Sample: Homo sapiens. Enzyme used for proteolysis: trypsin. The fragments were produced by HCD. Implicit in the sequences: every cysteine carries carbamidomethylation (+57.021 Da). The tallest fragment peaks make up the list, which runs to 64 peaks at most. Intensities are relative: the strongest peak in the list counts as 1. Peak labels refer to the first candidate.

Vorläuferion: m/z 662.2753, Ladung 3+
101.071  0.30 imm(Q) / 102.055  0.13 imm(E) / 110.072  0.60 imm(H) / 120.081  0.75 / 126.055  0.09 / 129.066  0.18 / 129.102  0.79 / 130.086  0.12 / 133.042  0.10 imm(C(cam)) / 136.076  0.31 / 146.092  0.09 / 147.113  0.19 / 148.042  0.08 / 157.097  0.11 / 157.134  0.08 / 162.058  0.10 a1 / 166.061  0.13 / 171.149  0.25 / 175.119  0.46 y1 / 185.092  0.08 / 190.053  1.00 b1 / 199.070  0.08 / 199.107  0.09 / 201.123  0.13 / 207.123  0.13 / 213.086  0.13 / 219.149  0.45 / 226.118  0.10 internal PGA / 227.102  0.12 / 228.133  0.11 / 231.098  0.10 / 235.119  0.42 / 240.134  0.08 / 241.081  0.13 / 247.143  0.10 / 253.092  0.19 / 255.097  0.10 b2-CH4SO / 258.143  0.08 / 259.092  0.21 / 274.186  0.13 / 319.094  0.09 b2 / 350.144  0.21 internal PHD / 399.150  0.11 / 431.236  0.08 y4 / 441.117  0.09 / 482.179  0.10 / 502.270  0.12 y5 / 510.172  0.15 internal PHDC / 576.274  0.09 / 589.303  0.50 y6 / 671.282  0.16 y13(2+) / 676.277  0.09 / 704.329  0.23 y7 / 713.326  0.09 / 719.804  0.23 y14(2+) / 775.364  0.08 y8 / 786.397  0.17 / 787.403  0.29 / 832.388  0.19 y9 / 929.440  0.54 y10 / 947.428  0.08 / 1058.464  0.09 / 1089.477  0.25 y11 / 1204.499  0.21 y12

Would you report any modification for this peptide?
Yes, this peptide has acetylation on the N-terminus and oxidation on M1.

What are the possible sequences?
[+42.0106]-M[+15.9949]EEVPHDCPGADSAQAGR
Assignment confidence: 99%